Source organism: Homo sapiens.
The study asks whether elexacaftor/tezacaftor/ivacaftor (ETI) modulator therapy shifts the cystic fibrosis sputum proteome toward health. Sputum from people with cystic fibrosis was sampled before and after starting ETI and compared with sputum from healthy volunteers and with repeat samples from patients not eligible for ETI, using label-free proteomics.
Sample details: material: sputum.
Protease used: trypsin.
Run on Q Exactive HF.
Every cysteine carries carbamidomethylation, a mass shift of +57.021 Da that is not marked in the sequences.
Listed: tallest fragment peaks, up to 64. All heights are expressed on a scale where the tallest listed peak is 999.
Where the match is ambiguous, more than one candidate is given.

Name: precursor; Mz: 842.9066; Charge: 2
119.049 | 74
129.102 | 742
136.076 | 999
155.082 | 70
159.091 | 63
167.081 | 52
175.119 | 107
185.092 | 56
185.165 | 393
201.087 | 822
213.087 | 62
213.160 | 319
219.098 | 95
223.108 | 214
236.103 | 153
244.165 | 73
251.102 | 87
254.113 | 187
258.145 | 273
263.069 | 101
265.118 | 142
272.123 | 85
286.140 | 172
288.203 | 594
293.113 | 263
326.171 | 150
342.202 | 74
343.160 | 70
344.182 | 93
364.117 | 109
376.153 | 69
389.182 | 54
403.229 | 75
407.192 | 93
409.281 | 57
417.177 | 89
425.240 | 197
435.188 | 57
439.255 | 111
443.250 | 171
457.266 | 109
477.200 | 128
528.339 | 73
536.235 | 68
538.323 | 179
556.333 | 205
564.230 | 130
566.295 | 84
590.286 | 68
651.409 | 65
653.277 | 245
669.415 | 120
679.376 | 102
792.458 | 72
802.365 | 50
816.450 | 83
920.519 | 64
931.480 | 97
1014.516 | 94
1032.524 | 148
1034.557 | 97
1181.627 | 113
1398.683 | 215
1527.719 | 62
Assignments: immonium Y at 136.076 | internal-PS-H2O at 167.081 | internal-PS at 185.092 | a2 at 185.165 | y2-H2O at 201.087 | b2 at 213.160 | y2 at 219.098 | internal-SY-CO at 223.108 | internal-SY at 251.102 | internal-PSS-H2O at 254.113 | internal-M[+15.9949]D at 263.069 | internal-YE-CO at 265.118 | internal-PSS at 272.123 | internal-TPS at 286.140 | internal-YE at 293.113 | internal-IET-H2O at 326.171 | b3 at 342.202 | internal-IET at 344.182 | internal-M[+15.9949]DT at 364.117 | internal-LM[+15.9949]D at 376.153 | b4-H2O at 425.240 | internal-PSSY at 435.188 | b4 at 443.250 | internal-IETL at 457.266 | internal-LM[+15.9949]DT at 477.200 | a5 at 528.339 | b5-H2O at 538.323 | b5 at 556.333 | internal-PSSYE at 564.230 | b6-H2O at 651.409 | y6 at 653.277 | b6 at 669.415 | b7 at 816.450 | b8 at 931.480 | b9-H2O at 1014.516 | b9 at 1032.524
Peptide: VIETLLM[+15.9949]DTPSSYEA, probability 0.90
Modified residues: oxidation on M7 | Molecular formula: C73H117N15O28S | Calculated monoisotopic mass: 1683.7913 Da | Error: +4.3 ppm | Explained intensity: 64% | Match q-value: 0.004 | Taxon: Homo sapiens | Precursor neutral mass: 1683.799 Da | Specificity: one end was not made by the enzyme | Residues whose order the peaks leave open: V1-I2, P10-Y13, E14-A15